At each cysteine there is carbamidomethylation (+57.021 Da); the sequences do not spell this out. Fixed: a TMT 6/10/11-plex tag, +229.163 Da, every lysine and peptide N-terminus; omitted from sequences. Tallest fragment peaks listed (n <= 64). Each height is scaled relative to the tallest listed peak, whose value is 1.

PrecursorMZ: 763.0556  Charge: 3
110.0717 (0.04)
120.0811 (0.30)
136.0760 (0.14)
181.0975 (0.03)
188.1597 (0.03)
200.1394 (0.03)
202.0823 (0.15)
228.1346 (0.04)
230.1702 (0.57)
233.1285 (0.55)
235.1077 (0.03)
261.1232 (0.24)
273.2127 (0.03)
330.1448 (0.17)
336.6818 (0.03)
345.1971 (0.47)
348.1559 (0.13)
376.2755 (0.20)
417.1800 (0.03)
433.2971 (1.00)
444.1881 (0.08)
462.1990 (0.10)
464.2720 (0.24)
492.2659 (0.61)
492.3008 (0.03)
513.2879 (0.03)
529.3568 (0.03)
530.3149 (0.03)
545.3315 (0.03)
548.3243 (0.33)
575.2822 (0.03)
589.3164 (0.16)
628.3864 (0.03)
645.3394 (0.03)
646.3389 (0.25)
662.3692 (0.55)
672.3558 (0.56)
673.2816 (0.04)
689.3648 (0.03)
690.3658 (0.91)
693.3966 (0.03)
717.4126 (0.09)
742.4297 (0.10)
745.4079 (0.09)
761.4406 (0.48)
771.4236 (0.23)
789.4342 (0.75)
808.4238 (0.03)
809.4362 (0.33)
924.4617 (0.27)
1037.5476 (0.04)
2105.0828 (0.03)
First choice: DFPTVPYSNLDFNDGK
Assignment confidence: 0.99
Next best: none found
Error: -5.4 ppm; Explained intensity: 89%; Bond coverage: 12 of 15; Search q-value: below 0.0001; Protein match: Alpha-amylase (amy2a, Q6P5J0); Neutral mass: 2286.145 Da; Order not shown by the fragments: P6-N9
Fragment ions:
y(1) 376.2755
y(2) 433.2971
y(3) 548.3243
y(4) 662.3692
y(5) 809.4362
y(6) 924.4617
y(7) 1037.5476
b(1) 345.1971
b(2) 492.2659
b(3) 589.3164
b(4) 690.3658
b(5) 789.4342
y(3)-18 530.3149
y(4)-17 645.3394
b(4)-18 672.3558
b(5)-18 771.4236
a(2) 464.2720
a(5) 761.4406
int(NL-28) 200.1394
int(SN) 202.0823
int(NL) 228.1346
int(PY-28) 233.1285
int(PY) 261.1232
int(PYS-18) 330.1448
int(PYS) 348.1559
int(PYSN) 462.1990
int(PYSNL) 575.2822
imm. F 120.0811
imm. Y 136.0760
tag ion 230.1702

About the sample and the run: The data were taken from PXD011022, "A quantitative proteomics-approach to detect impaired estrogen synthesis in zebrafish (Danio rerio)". Organism of origin: Danio rerio. Sample details: material: testis; time: 21 days exposure. For digestion, trypsin was used. What were the spectra measured on? Q Exactive.